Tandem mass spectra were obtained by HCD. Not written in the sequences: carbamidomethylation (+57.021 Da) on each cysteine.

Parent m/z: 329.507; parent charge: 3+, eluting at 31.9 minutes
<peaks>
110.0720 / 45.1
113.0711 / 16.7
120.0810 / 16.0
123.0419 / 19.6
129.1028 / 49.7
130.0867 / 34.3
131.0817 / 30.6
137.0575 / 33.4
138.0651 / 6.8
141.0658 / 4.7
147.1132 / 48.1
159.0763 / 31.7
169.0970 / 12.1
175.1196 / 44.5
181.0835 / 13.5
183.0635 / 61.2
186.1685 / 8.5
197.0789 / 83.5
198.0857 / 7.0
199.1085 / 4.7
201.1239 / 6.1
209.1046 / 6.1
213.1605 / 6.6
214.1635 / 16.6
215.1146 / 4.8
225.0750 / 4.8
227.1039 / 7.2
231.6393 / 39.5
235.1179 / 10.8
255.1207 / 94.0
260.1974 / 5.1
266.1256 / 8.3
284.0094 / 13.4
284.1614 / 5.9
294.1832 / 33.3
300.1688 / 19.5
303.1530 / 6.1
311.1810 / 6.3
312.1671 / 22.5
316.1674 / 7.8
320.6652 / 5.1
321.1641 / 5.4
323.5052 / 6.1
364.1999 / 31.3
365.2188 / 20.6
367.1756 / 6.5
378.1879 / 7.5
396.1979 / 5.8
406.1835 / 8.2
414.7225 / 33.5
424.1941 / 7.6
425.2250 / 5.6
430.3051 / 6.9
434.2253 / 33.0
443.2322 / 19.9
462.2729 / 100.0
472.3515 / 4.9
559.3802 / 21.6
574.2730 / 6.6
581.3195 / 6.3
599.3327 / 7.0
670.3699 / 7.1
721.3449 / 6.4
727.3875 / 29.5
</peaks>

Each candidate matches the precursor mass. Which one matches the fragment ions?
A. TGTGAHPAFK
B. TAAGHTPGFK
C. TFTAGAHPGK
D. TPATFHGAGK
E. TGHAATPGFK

Selected: A, TGTGAHPAFK.

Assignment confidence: confident, 99%
Fragment assignments:
110.07 imm H
120.08 imm F
129.10 y1-H2O
130.09 y1-NH3
131.08 a2
141.07 b2-H2O
147.11 y1
159.08 b2
169.10 int(PA)
209.10 int(AH)
231.64 y4 2+
235.12 int(HP)
266.13 int(GAH)
294.18 y2
300.17 y5 2+
316.17 int(PAF)
323.51 p-H2O 3+
364.20 y7 2+
365.22 y3
367.18 int(TGAH)
414.72 y8 2+
434.23 y9-H2O 2+
443.23 y9 2+
462.27 y4
599.33 y5
670.37 y6
727.39 y7